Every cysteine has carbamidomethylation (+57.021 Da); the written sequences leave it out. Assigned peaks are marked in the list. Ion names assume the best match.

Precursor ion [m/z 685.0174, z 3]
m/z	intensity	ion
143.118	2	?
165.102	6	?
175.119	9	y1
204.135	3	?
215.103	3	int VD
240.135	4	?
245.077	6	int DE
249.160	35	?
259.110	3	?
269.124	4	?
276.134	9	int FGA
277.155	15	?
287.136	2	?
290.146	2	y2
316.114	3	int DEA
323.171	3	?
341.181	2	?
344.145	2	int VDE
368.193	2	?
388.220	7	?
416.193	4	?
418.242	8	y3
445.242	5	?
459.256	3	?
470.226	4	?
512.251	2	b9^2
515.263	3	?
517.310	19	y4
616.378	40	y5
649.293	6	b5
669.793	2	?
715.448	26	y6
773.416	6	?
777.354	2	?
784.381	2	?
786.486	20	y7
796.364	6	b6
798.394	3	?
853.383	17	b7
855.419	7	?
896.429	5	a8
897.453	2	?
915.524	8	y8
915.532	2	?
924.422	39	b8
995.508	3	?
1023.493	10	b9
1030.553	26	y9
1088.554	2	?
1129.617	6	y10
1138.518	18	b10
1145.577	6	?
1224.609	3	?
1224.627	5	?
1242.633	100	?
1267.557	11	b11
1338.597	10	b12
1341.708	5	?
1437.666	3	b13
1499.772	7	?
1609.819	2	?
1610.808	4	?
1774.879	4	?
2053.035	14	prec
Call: SRFEEFGAVDEAVVVKDR
Confidence: very high, 99%
Mods: none
Precursor mass error: +1.3 ppm
Backbone bonds with an ion: 13 of 17

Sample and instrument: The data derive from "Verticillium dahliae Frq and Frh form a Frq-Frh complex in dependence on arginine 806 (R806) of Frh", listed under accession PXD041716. The sample derives from Verticillium dahliae JR2. Mycelia grown 2 days in simulated xylem medium in light; GFP-trap pull-down; chloroform-methanol extraction; trypsin digestion with RapiGest; StageTip cleanup; LC-MS/MS on Q Exactive HF (HCD); MaxQuant/Perseus label-free analysis. Conditions of this sample: strain: JR2; material: mycelium; medium: simulated xylem medium; time: 2 days; extract: GFP pull-down eluate. Digestion enzyme: trypsin. Instrument used: Q Exactive HF. Peaks come from MaxQuant's processed lists, in which most multiply charged fragments are given as 1+.